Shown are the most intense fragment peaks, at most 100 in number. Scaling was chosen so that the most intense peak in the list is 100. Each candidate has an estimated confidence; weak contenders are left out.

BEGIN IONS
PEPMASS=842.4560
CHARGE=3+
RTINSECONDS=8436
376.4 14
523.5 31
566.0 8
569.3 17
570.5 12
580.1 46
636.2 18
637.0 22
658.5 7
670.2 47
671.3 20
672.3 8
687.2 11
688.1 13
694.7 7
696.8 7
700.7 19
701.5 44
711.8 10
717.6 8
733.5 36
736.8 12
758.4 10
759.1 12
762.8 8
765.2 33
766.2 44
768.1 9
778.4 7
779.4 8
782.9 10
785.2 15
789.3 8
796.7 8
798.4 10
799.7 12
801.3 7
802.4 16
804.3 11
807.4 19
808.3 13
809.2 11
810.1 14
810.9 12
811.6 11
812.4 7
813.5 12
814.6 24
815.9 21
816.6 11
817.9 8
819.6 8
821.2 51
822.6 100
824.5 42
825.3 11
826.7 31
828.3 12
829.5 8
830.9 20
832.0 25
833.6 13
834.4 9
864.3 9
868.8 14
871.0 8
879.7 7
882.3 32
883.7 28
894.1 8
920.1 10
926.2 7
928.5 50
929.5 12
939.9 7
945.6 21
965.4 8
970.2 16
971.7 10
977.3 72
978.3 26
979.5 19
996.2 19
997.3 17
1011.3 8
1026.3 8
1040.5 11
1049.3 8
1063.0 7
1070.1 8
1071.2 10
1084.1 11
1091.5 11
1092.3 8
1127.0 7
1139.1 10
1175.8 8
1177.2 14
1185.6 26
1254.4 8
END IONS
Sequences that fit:
1) (+229.16)-DK(+229.16)LTELLEENPDTPEAPR | 99%
Modified residues: a TMT 6/10/11-plex tag on the N-terminus and a TMT 6/10/11-plex tag on K2
Molecular formula: C104[13C]8H183N25[15N]2O38
Error: +1.4 ppm
Explained intensity: 24%
Backbone bonds with an ion: 8 of 17
Observed mass: 2524.346 Da
Fragment ions: 569.3 = y5, 670.2 = y6, 785.2 = y7, 882.3 = y8, 1254.4 = y11, 523.5 = b5(2+), 580.1 = b6(2+), 765.2 = b9(2+), 822.6 = b10(2+), 871.0 = b11(2+), 928.5 = b12(2+), 864.3 = y8-H2O, 671.3 = y6 13C

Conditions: The sample material stems from Homo sapiens. The sample: run type: fraction series; material: hiPSC-derived pancreatic endocrine cells and adult pancreatic islets (mixed in TMT pool); extract: basic pH reversed-phase peptide fraction. Digest: trypsin. MS instrument: Orbitrap Fusion | fragmentation: CID. Low-resolution MS/MS; allow 0.5 m/z on fragment masses.